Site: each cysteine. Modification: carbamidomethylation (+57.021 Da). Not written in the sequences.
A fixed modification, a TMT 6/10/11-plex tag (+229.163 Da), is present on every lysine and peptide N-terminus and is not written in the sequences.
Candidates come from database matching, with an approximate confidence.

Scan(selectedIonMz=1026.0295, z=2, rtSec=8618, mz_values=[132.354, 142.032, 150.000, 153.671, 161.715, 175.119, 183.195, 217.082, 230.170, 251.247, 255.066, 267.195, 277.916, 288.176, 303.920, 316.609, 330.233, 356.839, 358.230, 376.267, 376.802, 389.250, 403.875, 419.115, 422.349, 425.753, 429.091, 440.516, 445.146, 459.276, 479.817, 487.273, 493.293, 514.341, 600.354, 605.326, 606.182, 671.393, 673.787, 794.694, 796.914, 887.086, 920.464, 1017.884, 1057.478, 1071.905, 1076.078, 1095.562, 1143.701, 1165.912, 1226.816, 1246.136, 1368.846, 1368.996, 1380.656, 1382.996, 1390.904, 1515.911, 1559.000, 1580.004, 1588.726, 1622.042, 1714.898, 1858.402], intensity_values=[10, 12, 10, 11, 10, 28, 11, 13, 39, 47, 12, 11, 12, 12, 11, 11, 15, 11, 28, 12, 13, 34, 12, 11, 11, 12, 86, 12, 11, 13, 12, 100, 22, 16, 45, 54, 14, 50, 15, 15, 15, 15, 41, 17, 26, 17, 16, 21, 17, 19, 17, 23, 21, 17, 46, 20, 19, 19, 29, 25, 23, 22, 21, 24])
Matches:
  QELAPFTDSLDTDTLR - 99%
Calculated monoisotopic mass: 2050.0422 Da
Mass error: +1.1 ppm
Backbone bonds with an ion: 8 of 15
Precursor neutral mass: 2050.044 Da
Order not shown by the fragments: P5-D8, S9-D11, T12-D13, T14-L15
Peaks accounted for: [(175.119, "y(1)"), (230.170, "cleaved tag"), (330.233, "a(1)"), (358.230, "b(1)"), (389.250, "y(3)"), (459.276, "a(2)"), (487.273, "b(2)"), (600.354, "b(3)"), (605.326, "y(5)"), (671.393, "b(4)"), (920.464, "y(8)"), (1380.656, "y(12)")]

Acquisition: Sample origin: Cyprinodon variegatus. Peptides were generated by digestion with trypsin. Tandem mass spectra were obtained on LTQ Orbitrap Elite.